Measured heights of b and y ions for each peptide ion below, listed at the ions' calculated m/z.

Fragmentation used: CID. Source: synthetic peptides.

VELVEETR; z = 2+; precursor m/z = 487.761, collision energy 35
mz = 175.12 relInt = 1 ion = y1 | mz = 229.12 relInt = 52 ion = b2 | mz = 276.17 relInt = 6 ion = y2 | mz = 317.16 relInt = 1 ion = y5 2+ | mz = 342.20 relInt = 24 ion = b3 | mz = 373.71 relInt = 7 ion = y6 2+ | mz = 405.21 relInt = 9 ion = y3 | mz = 438.23 relInt = 2 ion = y7 2+
mz = 441.27 relInt = 18 ion = b4 | mz = 534.25 relInt = 45 ion = y4 | mz = 570.31 relInt = 4 ion = b5 | mz = 633.32 relInt = 38 ion = y5 | mz = 699.36 relInt = 3 ion = b6 | mz = 746.40 relInt = 100 ion = y6 | mz = 800.40 relInt = 1 ion = b7 | mz = 875.45 relInt = 4 ion = y7

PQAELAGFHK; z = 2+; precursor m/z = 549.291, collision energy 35
mz = 226.12 relInt = 36 ion = b2 | mz = 280.15 relInt = 1 ion = y5 2+ | mz = 284.17 relInt = 8 ion = y2 | mz = 297.16 relInt = 11 ion = b3 | mz = 401.22 relInt = 1 ion = y7 2+ | mz = 426.20 relInt = 18 ion = b4 | mz = 431.24 relInt = 6 ion = y3 | mz = 476.24 relInt = 24 ion = b9 2+
mz = 488.26 relInt = 18 ion = y4 | mz = 500.76 relInt = 14 ion = y9 2+ | mz = 559.30 relInt = 13 ion = y5 | mz = 610.32 relInt = 9 ion = b6 | mz = 667.34 relInt = 3 ion = b7 | mz = 672.38 relInt = 22 ion = y6 | mz = 801.43 relInt = 20 ion = y7 | mz = 814.41 relInt = 11 ion = b8
mz = 872.46 relInt = 100 ion = y8 | mz = 951.47 relInt = 22 ion = b9 | mz = 1000.52 relInt = 6 ion = y9

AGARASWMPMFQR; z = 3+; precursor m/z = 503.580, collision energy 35
mz = 152.09 relInt = 1 ion = y2 2+ | mz = 175.12 relInt = 2 ion = y1 | mz = 200.10 relInt = 1 ion = b3 | mz = 214.12 relInt = 1 ion = b5 2+ | mz = 291.15 relInt = 1 ion = y4 2+ | mz = 303.18 relInt = 2 ion = y2 | mz = 339.67 relInt = 100 ion = y5 2+ | mz = 350.68 relInt = 3 ion = b7 2+
mz = 356.20 relInt = 1 ion = b4 | mz = 405.19 relInt = 8 ion = y6 2+ | mz = 416.20 relInt = 62 ion = b8 2+ | mz = 427.24 relInt = 1 ion = b5 | mz = 450.25 relInt = 10 ion = y3 | mz = 464.73 relInt = 9 ion = b9 2+ | mz = 498.23 relInt = 1 ion = y7 2+ | mz = 514.27 relInt = 1 ion = b6
mz = 530.25 relInt = 4 ion = b10 2+ | mz = 541.75 relInt = 1 ion = y8 2+ | mz = 577.27 relInt = 1 ion = y9 2+ | mz = 581.29 relInt = 5 ion = y4 | mz = 603.78 relInt = 2 ion = b11 2+ | mz = 655.32 relInt = 1 ion = y10 2+ | mz = 667.81 relInt = 2 ion = b12 2+ | mz = 678.34 relInt = 78 ion = y5
mz = 690.84 relInt = 1 ion = y11 2+ | mz = 700.35 relInt = 10 ion = b7 | mz = 719.35 relInt = 1 ion = y12 2+ | mz = 809.38 relInt = 1 ion = y6 | mz = 831.39 relInt = 41 ion = b8 | mz = 928.45 relInt = 1 ion = b9 | mz = 1059.49 relInt = 1 ion = b10 | mz = 1082.49 relInt = 1 ion = y8

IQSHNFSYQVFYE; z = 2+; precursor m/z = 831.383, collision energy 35
mz = 242.15 relInt = 1 ion = b2 | mz = 311.12 relInt = 40 ion = y2 | mz = 364.18 relInt = 1 ion = b6 2+ | mz = 458.19 relInt = 25 ion = y3 | mz = 466.24 relInt = 3 ion = b4 | mz = 489.23 relInt = 1 ion = b8 2+ | mz = 553.26 relInt = 3 ion = b9 2+ | mz = 557.26 relInt = 15 ion = y4
mz = 580.28 relInt = 5 ion = b5 | mz = 602.79 relInt = 23 ion = b10 2+ | mz = 667.30 relInt = 22 ion = y10 2+ | mz = 676.33 relInt = 43 ion = b11 2+ | mz = 685.32 relInt = 24 ion = y5 | mz = 710.81 relInt = 2 ion = y11 2+ | mz = 727.35 relInt = 11 ion = b6 | mz = 757.86 relInt = 100 ion = b12 2+
mz = 814.38 relInt = 18 ion = b7 | mz = 848.38 relInt = 5 ion = y6 | mz = 935.41 relInt = 5 ion = y7 | mz = 977.45 relInt = 25 ion = b8 | mz = 1082.48 relInt = 3 ion = y8 | mz = 1105.51 relInt = 32 ion = b9 | mz = 1196.53 relInt = 3 ion = y9 | mz = 1204.57 relInt = 93 ion = b10
mz = 1333.58 relInt = 3 ion = y10 | mz = 1351.64 relInt = 81 ion = b11 | mz = 1420.62 relInt = 5 ion = y11 | mz = 1514.71 relInt = 1 ion = b12

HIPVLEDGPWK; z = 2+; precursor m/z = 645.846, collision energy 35
mz = 251.15 relInt = 23 ion = b2 | mz = 301.65 relInt = 1 ion = y5 2+ | mz = 333.19 relInt = 1 ion = y2 | mz = 345.20 relInt = 1 ion = b6 2+ | mz = 348.20 relInt = 1 ion = b3 | mz = 366.17 relInt = 1 ion = y6 2+ | mz = 430.24 relInt = 1 ion = y3 | mz = 431.23 relInt = 1 ion = b8 2+
mz = 447.27 relInt = 1 ion = b4 | mz = 472.25 relInt = 1 ion = y8 2+ | mz = 479.75 relInt = 1 ion = b9 2+ | mz = 487.27 relInt = 5 ion = y4 | mz = 520.77 relInt = 1 ion = y9 2+ | mz = 560.36 relInt = 1 ion = b5 | mz = 572.79 relInt = 1 ion = b10 2+ | mz = 577.32 relInt = 3 ion = y10 2+
mz = 602.29 relInt = 1 ion = y5 | mz = 689.40 relInt = 1 ion = b6 | mz = 731.34 relInt = 1 ion = y6 | mz = 804.43 relInt = 4 ion = b7 | mz = 844.42 relInt = 1 ion = y7 | mz = 861.45 relInt = 1 ion = b8 | mz = 943.49 relInt = 1 ion = y8 | mz = 958.50 relInt = 1 ion = b9
mz = 1040.54 relInt = 100 ion = y9 | mz = 1144.58 relInt = 1 ion = b10 | mz = 1153.63 relInt = 1 ion = y10

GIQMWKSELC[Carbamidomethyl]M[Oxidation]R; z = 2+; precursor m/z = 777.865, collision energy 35
mz = 299.17 relInt = 28 ion = b3 | mz = 322.15 relInt = 3 ion = y2 | mz = 372.70 relInt = 1 ion = b6 2+ | mz = 406.18 relInt = 1 ion = y6 2+ | mz = 416.21 relInt = 1 ion = b7 2+ | mz = 430.21 relInt = 18 ion = b4 | mz = 470.22 relInt = 4 ion = y7 2+ | mz = 480.73 relInt = 1 ion = b8 2+
mz = 482.18 relInt = 12 ion = y3 | mz = 537.28 relInt = 1 ion = b9 2+ | mz = 563.26 relInt = 8 ion = y8 2+ | mz = 595.27 relInt = 23 ion = y4 | mz = 616.29 relInt = 40 ion = b5 | mz = 617.29 relInt = 10 ion = b10 2+ | mz = 628.78 relInt = 14 ion = y9 2+ | mz = 690.81 relInt = 1 ion = b11 2+
mz = 692.81 relInt = 27 ion = y10 2+ | mz = 724.31 relInt = 21 ion = y5 | mz = 744.39 relInt = 5 ion = b6 | mz = 749.35 relInt = 7 ion = y11 2+ | mz = 811.34 relInt = 100 ion = y6 | mz = 831.42 relInt = 11 ion = b7 | mz = 939.44 relInt = 69 ion = y7 | mz = 960.46 relInt = 13 ion = b8
mz = 1073.54 relInt = 14 ion = b9 | mz = 1125.52 relInt = 45 ion = y8 | mz = 1233.58 relInt = 4 ion = b10 | mz = 1256.56 relInt = 20 ion = y9 | mz = 1380.61 relInt = 2 ion = b11 | mz = 1384.62 relInt = 2 ion = y10

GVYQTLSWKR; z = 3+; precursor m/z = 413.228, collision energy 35
mz = 152.11 relInt = 1 ion = y2 2+ | mz = 157.10 relInt = 5 ion = b2 | mz = 175.12 relInt = 1 ion = y1 | mz = 288.67 relInt = 2 ion = y4 2+ | mz = 303.21 relInt = 1 ion = y2 | mz = 320.16 relInt = 1 ion = b3 | mz = 345.21 relInt = 1 ion = y5 2+ | mz = 395.73 relInt = 4 ion = y6 2+
mz = 448.22 relInt = 1 ion = b4 | mz = 459.76 relInt = 4 ion = y7 2+ | mz = 532.28 relInt = 3 ion = b9 2+ | mz = 541.29 relInt = 100 ion = y8 2+ | mz = 549.27 relInt = 1 ion = b5 | mz = 576.33 relInt = 1 ion = y4 | mz = 590.83 relInt = 2 ion = y9 2+ | mz = 662.35 relInt = 1 ion = b6
mz = 689.41 relInt = 1 ion = y5 | mz = 749.38 relInt = 1 ion = b7 | mz = 790.46 relInt = 1 ion = y6

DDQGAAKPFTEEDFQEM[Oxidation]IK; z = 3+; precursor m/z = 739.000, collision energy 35
mz = 231.06 relInt = 2 ion = b2 | mz = 260.20 relInt = 4 ion = y2 | mz = 332.67 relInt = 1 ion = y5 2+ | mz = 359.12 relInt = 9 ion = b3 | mz = 392.19 relInt = 1 ion = b8 2+ | mz = 406.20 relInt = 5 ion = y6 2+ | mz = 407.23 relInt = 9 ion = y3 | mz = 416.14 relInt = 5 ion = b4
mz = 463.72 relInt = 3 ion = y7 2+ | mz = 487.18 relInt = 12 ion = b5 | mz = 516.24 relInt = 3 ion = b10 2+ | mz = 528.24 relInt = 7 ion = y8 2+ | mz = 536.27 relInt = 29 ion = y4 | mz = 558.22 relInt = 16 ion = b6 | mz = 580.76 relInt = 7 ion = b11 2+ | mz = 592.76 relInt = 8 ion = y9 2+
mz = 643.28 relInt = 11 ion = y10 2+ | mz = 645.29 relInt = 22 ion = b12 2+ | mz = 664.33 relInt = 30 ion = y5 | mz = 686.31 relInt = 11 ion = b7 | mz = 702.80 relInt = 22 ion = b13 2+ | mz = 716.82 relInt = 15 ion = y11 2+ | mz = 765.35 relInt = 22 ion = y12 2+ | mz = 776.33 relInt = 17 ion = b14 2+
mz = 783.36 relInt = 3 ion = b8 | mz = 811.40 relInt = 24 ion = y6 | mz = 829.39 relInt = 27 ion = y13 2+ | mz = 840.36 relInt = 24 ion = b15 2+ | mz = 864.91 relInt = 38 ion = y14 2+ | mz = 900.43 relInt = 23 ion = y15 2+ | mz = 904.88 relInt = 17 ion = b16 2+ | mz = 926.43 relInt = 33 ion = y7
mz = 928.94 relInt = 100 ion = y16 2+ | mz = 930.43 relInt = 17 ion = b9 | mz = 978.40 relInt = 17 ion = b17 2+ | mz = 1031.48 relInt = 6 ion = b10 | mz = 1034.94 relInt = 64 ion = b18 2+ | mz = 1050.48 relInt = 2 ion = y18 2+ | mz = 1055.47 relInt = 17 ion = y8 | mz = 1160.52 relInt = 7 ion = b11
mz = 1184.51 relInt = 5 ion = y9 | mz = 1285.56 relInt = 1 ion = y10 | mz = 1289.56 relInt = 3 ion = b12 | mz = 1404.59 relInt = 3 ion = b13 | mz = 1432.63 relInt = 1 ion = y11 | mz = 1551.66 relInt = 2 ion = b14 | mz = 1679.72 relInt = 1 ion = b15

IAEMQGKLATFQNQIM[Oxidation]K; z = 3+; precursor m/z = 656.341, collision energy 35
mz = 185.13 relInt = 2 ion = b2 | mz = 268.15 relInt = 2 ion = y4 2+ | mz = 294.15 relInt = 13 ion = y2 | mz = 314.17 relInt = 19 ion = b3 | mz = 325.17 relInt = 4 ion = y5 2+ | mz = 389.20 relInt = 12 ion = y6 2+ | mz = 407.23 relInt = 14 ion = y3 | mz = 436.24 relInt = 5 ion = b8 2+
mz = 445.21 relInt = 18 ion = b4 | mz = 462.73 relInt = 24 ion = y7 2+ | mz = 471.76 relInt = 10 ion = b9 2+ | mz = 513.26 relInt = 23 ion = y8 2+ | mz = 522.28 relInt = 12 ion = b10 2+ | mz = 535.29 relInt = 13 ion = y4 | mz = 548.78 relInt = 11 ion = y9 2+ | mz = 573.27 relInt = 25 ion = b5
mz = 595.82 relInt = 14 ion = b11 2+ | mz = 605.32 relInt = 9 ion = y10 2+ | mz = 630.29 relInt = 10 ion = b6 | mz = 649.33 relInt = 44 ion = y5 | mz = 669.37 relInt = 4 ion = y11 2+ | mz = 697.88 relInt = 46 ion = y12 2+ | mz = 716.87 relInt = 10 ion = b13 2+ | mz = 758.39 relInt = 8 ion = b7
mz = 761.91 relInt = 22 ion = y13 2+ | mz = 777.39 relInt = 41 ion = y6 | mz = 780.90 relInt = 10 ion = b14 2+ | mz = 827.43 relInt = 42 ion = y14 2+ | mz = 837.44 relInt = 21 ion = b15 2+ | mz = 871.47 relInt = 17 ion = b8 | mz = 891.95 relInt = 100 ion = y15 2+ | mz = 910.96 relInt = 47 ion = b16 2+
mz = 924.46 relInt = 16 ion = y7 | mz = 927.47 relInt = 35 ion = y16 2+ | mz = 942.51 relInt = 23 ion = b9 | mz = 1025.51 relInt = 15 ion = y8 | mz = 1043.56 relInt = 11 ion = b10 | mz = 1096.55 relInt = 3 ion = y9 | mz = 1190.62 relInt = 3 ion = b11 | mz = 1209.63 relInt = 1 ion = y10
mz = 1318.68 relInt = 1 ion = b12 | mz = 1432.73 relInt = 1 ion = b13 | mz = 1522.80 relInt = 1 ion = y13

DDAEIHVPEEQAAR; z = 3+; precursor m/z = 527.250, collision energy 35
mz = 159.10 relInt = 1 ion = y3 2+ | mz = 175.12 relInt = 1 ion = y1 | mz = 223.13 relInt = 1 ion = y4 2+ | mz = 231.06 relInt = 11 ion = b2 | mz = 246.16 relInt = 3 ion = y2 | mz = 287.65 relInt = 1 ion = y5 2+ | mz = 302.10 relInt = 5 ion = b3 | mz = 317.19 relInt = 6 ion = y3
mz = 341.15 relInt = 1 ion = b6 2+ | mz = 352.17 relInt = 1 ion = y6 2+ | mz = 390.68 relInt = 1 ion = b7 2+ | mz = 400.70 relInt = 12 ion = y7 2+ | mz = 431.14 relInt = 7 ion = b4 | mz = 439.21 relInt = 1 ion = b8 2+ | mz = 445.25 relInt = 8 ion = y4 | mz = 450.23 relInt = 6 ion = y8 2+
mz = 503.73 relInt = 3 ion = b9 2+ | mz = 518.76 relInt = 17 ion = y9 2+ | mz = 544.22 relInt = 2 ion = b5 | mz = 568.25 relInt = 5 ion = b10 2+ | mz = 574.29 relInt = 4 ion = y5 | mz = 575.30 relInt = 43 ion = y10 2+ | mz = 632.28 relInt = 5 ion = b11 2+ | mz = 639.83 relInt = 36 ion = y11 2+
mz = 667.80 relInt = 2 ion = b12 2+ | mz = 675.34 relInt = 100 ion = y12 2+ | mz = 681.28 relInt = 2 ion = b6 | mz = 703.32 relInt = 3 ion = b13 2+ | mz = 703.34 relInt = 3 ion = y6 | mz = 732.86 relInt = 2 ion = y13 2+ | mz = 780.35 relInt = 5 ion = b7 | mz = 800.39 relInt = 6 ion = y7
mz = 877.41 relInt = 1 ion = b8 | mz = 899.46 relInt = 1 ion = y8 | mz = 1006.45 relInt = 1 ion = b9 | mz = 1135.49 relInt = 1 ion = b10 | mz = 1149.60 relInt = 1 ion = y10

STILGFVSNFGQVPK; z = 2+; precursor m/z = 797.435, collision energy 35
mz = 244.17 relInt = 35 ion = y2 | mz = 302.17 relInt = 4 ion = b3 | mz = 343.23 relInt = 32 ion = y3 | mz = 395.22 relInt = 1 ion = y7 2+ | mz = 415.26 relInt = 6 ion = b4 | mz = 438.73 relInt = 1 ion = y8 2+ | mz = 471.29 relInt = 10 ion = y4 | mz = 472.28 relInt = 5 ion = b5
mz = 488.27 relInt = 1 ion = y9 2+ | mz = 528.31 relInt = 22 ion = y5 | mz = 561.80 relInt = 1 ion = y10 2+ | mz = 590.31 relInt = 1 ion = y11 2+ | mz = 619.34 relInt = 9 ion = b6 | mz = 646.85 relInt = 13 ion = y12 2+ | mz = 675.38 relInt = 18 ion = y6 | mz = 703.40 relInt = 6 ion = y13 2+
mz = 718.41 relInt = 19 ion = b7 | mz = 789.43 relInt = 32 ion = y7 | mz = 805.45 relInt = 1 ion = b8 | mz = 876.46 relInt = 85 ion = y8 | mz = 919.49 relInt = 5 ion = b9 | mz = 975.53 relInt = 46 ion = y9 | mz = 1066.56 relInt = 12 ion = b10 | mz = 1122.59 relInt = 19 ion = y10
mz = 1123.58 relInt = 18 ion = b11 | mz = 1179.62 relInt = 44 ion = y11 | mz = 1251.64 relInt = 39 ion = b12 | mz = 1292.70 relInt = 5 ion = y12 | mz = 1350.71 relInt = 100 ion = b13 | mz = 1405.78 relInt = 1 ion = y13 | mz = 1447.76 relInt = 1 ion = b14

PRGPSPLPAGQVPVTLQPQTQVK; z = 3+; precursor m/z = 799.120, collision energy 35
mz = 246.18 relInt = 1 ion = y2 | mz = 254.16 relInt = 1 ion = b2 | mz = 296.66 relInt = 1 ion = b6 2+ | mz = 302.18 relInt = 1 ion = y5 2+ | mz = 311.18 relInt = 1 ion = b3 | mz = 350.70 relInt = 1 ion = y6 2+ | mz = 353.21 relInt = 1 ion = b7 2+ | mz = 374.24 relInt = 1 ion = y3
mz = 401.73 relInt = 1 ion = b8 2+ | mz = 408.24 relInt = 1 ion = b4 | mz = 414.73 relInt = 1 ion = y7 2+ | mz = 437.25 relInt = 2 ion = b9 2+ | mz = 465.76 relInt = 3 ion = b10 2+ | mz = 471.27 relInt = 1 ion = y8 2+ | mz = 475.29 relInt = 5 ion = y4 | mz = 495.27 relInt = 3 ion = b5
mz = 521.80 relInt = 6 ion = y9 2+ | mz = 529.79 relInt = 44 ion = b11 2+ | mz = 571.33 relInt = 3 ion = y10 2+ | mz = 579.32 relInt = 100 ion = b12 2+ | mz = 592.32 relInt = 1 ion = b6 | mz = 603.35 relInt = 1 ion = y5 | mz = 619.86 relInt = 75 ion = y11 2+ | mz = 627.85 relInt = 7 ion = b13 2+
mz = 669.39 relInt = 10 ion = y12 2+ | mz = 677.39 relInt = 19 ion = b14 2+ | mz = 700.40 relInt = 61 ion = y6 | mz = 705.40 relInt = 21 ion = b7 | mz = 727.91 relInt = 16 ion = b15 2+ | mz = 733.42 relInt = 2 ion = y13 2+ | mz = 761.93 relInt = 9 ion = y14 2+ | mz = 784.45 relInt = 22 ion = b16 2+
mz = 802.46 relInt = 1 ion = b8 | mz = 828.46 relInt = 15 ion = y7 | mz = 845.98 relInt = 9 ion = y16 2+ | mz = 873.49 relInt = 4 ion = b9 | mz = 897.01 relInt = 1 ion = b18 2+ | mz = 902.52 relInt = 1 ion = y17 2+ | mz = 930.52 relInt = 4 ion = b10 | mz = 941.54 relInt = 12 ion = y8
mz = 951.05 relInt = 1 ion = y18 2+ | mz = 994.56 relInt = 1 ion = y19 2+ | mz = 1011.56 relInt = 2 ion = b20 2+ | mz = 1042.59 relInt = 18 ion = y9 | mz = 1058.57 relInt = 11 ion = b11 | mz = 1071.60 relInt = 1 ion = y21 2+ | mz = 1075.59 relInt = 2 ion = b21 2+ | mz = 1141.66 relInt = 4 ion = y10
mz = 1157.64 relInt = 49 ion = b12 | mz = 1238.71 relInt = 91 ion = y11 | mz = 1254.70 relInt = 1 ion = b13 | mz = 1337.78 relInt = 2 ion = y12 | mz = 1353.76 relInt = 2 ion = b14 | mz = 1454.81 relInt = 1 ion = b15 | mz = 1465.84 relInt = 1 ion = y13 | mz = 1522.86 relInt = 1 ion = y14
mz = 1567.90 relInt = 1 ion = b16 | mz = 1593.90 relInt = 1 ion = y15 | mz = 1695.95 relInt = 1 ion = b17

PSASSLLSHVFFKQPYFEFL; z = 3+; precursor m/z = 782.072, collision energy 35
mz = 256.13 relInt = 5 ion = b3 | mz = 279.17 relInt = 18 ion = y2 | mz = 343.16 relInt = 7 ion = b4 | mz = 408.21 relInt = 10 ion = y3 | mz = 430.19 relInt = 7 ion = b5 | mz = 440.73 relInt = 24 ion = b9 2+ | mz = 490.26 relInt = 34 ion = b10 2+ | mz = 536.28 relInt = 8 ion = y8 2+
mz = 543.28 relInt = 5 ion = b6 | mz = 555.28 relInt = 15 ion = y4 | mz = 563.80 relInt = 30 ion = b11 2+ | mz = 609.81 relInt = 21 ion = y9 2+ | mz = 637.33 relInt = 30 ion = b12 2+ | mz = 656.36 relInt = 19 ion = b7 | mz = 683.35 relInt = 44 ion = y10 2+ | mz = 701.38 relInt = 61 ion = b13 2+
mz = 718.34 relInt = 33 ion = y5 | mz = 732.88 relInt = 82 ion = y11 2+ | mz = 743.39 relInt = 29 ion = b8 | mz = 765.41 relInt = 100 ion = b14 2+ | mz = 801.41 relInt = 13 ion = y12 2+ | mz = 813.94 relInt = 12 ion = b15 2+ | mz = 815.40 relInt = 23 ion = y6 | mz = 844.93 relInt = 8 ion = y13 2+
mz = 880.45 relInt = 23 ion = b9 | mz = 895.47 relInt = 44 ion = b16 2+ | mz = 901.47 relInt = 22 ion = y14 2+ | mz = 943.46 relInt = 22 ion = y7 | mz = 969.00 relInt = 34 ion = b17 2+ | mz = 979.52 relInt = 16 ion = b10 | mz = 1001.53 relInt = 25 ion = y16 2+ | mz = 1045.04 relInt = 17 ion = y17 2+
mz = 1071.55 relInt = 23 ion = y8 | mz = 1107.06 relInt = 22 ion = b19 2+ | mz = 1124.08 relInt = 24 ion = y19 2+ | mz = 1126.59 relInt = 13 ion = b11 | mz = 1218.62 relInt = 20 ion = y9 | mz = 1273.66 relInt = 12 ion = b12 | mz = 1365.69 relInt = 19 ion = y10 | mz = 1401.75 relInt = 2 ion = b13
mz = 1464.76 relInt = 2 ion = y11 | mz = 1529.81 relInt = 1 ion = b14 | mz = 1601.82 relInt = 1 ion = y12